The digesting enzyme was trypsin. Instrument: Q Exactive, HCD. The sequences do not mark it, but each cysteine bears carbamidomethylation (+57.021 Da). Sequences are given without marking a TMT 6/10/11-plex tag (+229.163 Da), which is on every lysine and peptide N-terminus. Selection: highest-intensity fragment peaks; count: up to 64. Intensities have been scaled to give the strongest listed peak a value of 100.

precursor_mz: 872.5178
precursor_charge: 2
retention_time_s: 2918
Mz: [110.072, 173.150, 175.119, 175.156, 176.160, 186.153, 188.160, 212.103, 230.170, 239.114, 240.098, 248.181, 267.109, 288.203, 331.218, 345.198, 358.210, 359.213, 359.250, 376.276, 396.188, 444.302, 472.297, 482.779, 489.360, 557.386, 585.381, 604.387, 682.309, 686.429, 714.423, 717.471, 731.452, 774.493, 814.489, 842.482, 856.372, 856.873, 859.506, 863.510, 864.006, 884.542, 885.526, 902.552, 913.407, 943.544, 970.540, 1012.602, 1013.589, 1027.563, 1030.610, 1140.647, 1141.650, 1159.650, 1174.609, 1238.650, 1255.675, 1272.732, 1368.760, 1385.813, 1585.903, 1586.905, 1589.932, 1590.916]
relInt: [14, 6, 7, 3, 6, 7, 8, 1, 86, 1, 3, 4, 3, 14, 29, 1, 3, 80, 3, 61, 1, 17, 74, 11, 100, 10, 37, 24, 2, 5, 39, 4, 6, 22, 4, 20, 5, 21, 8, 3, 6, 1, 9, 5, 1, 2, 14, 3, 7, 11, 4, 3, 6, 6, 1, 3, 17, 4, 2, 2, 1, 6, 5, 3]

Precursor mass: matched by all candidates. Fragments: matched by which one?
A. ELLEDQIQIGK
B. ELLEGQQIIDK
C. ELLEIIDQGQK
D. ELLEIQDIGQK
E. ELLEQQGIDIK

ELLEQQGIDIK, option E. Count the b and y ions that match: 10 for A, 14 for B, 10 for C, 10 for D and 20 for E.

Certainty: 99%
Interpreted peaks: 376.276 -> y1+ | 489.360 -> y2+ | 604.387 -> y3+ | 717.471 -> y4+ | 774.493 -> y5+ | 902.552 -> y6+ | 1030.610 -> y7+ | 1159.650 -> y8+ | 1272.732 -> y9+ | 1385.813 -> y10+ | 359.213 -> b1+ | 472.297 -> b2+ | 585.381 -> b3+ | 714.423 -> b4+ | 842.482 -> b5+ | 970.540 -> b6+ | 1027.563 -> b7+ | 1140.647 -> b8+ | 1255.675 -> b9+ | 1368.760 -> b10+ | 359.250 -> y1-NH3+ | 884.542 -> y6-H2O+ | 885.526 -> y6-NH3+ | 1012.602 -> y7-H2O+ | 1013.589 -> y7-NH3+ | 1141.650 -> y8-H2O+ | 1238.650 -> b9-NH3+ | 331.218 -> a1+ | 444.302 -> a2+ | 557.386 -> a3+ | 686.429 -> a4+ | 814.489 -> a5+ | 863.510 -> precursor-H2O++ | 864.006 -> precursor-NH3++ | 230.170 -> whole tag